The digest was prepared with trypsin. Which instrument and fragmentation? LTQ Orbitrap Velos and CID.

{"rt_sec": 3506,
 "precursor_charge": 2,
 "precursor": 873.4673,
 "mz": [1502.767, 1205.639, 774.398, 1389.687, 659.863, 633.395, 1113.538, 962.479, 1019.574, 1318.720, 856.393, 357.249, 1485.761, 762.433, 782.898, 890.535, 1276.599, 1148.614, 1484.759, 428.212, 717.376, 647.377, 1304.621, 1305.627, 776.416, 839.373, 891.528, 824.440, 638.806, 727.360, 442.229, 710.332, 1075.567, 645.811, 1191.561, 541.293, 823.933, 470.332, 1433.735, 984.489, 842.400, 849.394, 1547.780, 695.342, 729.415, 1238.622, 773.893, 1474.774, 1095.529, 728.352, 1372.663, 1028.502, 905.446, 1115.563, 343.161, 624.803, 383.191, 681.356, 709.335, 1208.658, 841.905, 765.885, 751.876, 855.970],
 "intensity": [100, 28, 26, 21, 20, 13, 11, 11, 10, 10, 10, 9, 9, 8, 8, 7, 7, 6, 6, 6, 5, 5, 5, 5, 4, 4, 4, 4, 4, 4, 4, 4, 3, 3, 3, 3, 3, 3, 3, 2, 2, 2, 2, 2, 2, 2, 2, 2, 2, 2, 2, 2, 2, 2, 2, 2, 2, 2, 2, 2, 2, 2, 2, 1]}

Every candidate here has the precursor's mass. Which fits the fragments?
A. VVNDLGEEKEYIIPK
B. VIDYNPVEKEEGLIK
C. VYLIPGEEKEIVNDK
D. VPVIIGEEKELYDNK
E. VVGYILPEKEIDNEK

(A)
The counts of b and y ions that match are 26 for A, 1 for B, 2 for C, 2 for D and 3 for E.

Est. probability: 99%
Fragment ions:
357.249  y3
470.332  y4
633.395  y5
762.433  y6
890.535  y7
1019.574  y8
1148.614  y9
1205.639  y10
1318.720  y11
659.863  y11^2
1433.735  y12
717.376  y12^2
1547.780  y13
774.398  y13^2
823.933  y14^2
428.212  b4
541.293  b5
727.360  b7
856.393  b8
984.489  b9
1113.538  b10
1276.599  b11
638.806  b11^2
1389.687  b12
695.342  b12^2
1502.767  b13
765.885  y13-NH3^2
710.332  b7-NH3
839.373  b8-NH3
1095.529  b10-H2O
1372.663  b12-NH3
1484.759  b13-H2O
1474.774  a13
343.161  internal NDL
442.229  internal VNDL
824.440  y14^2 isotope
1485.761  b13-H2O isotope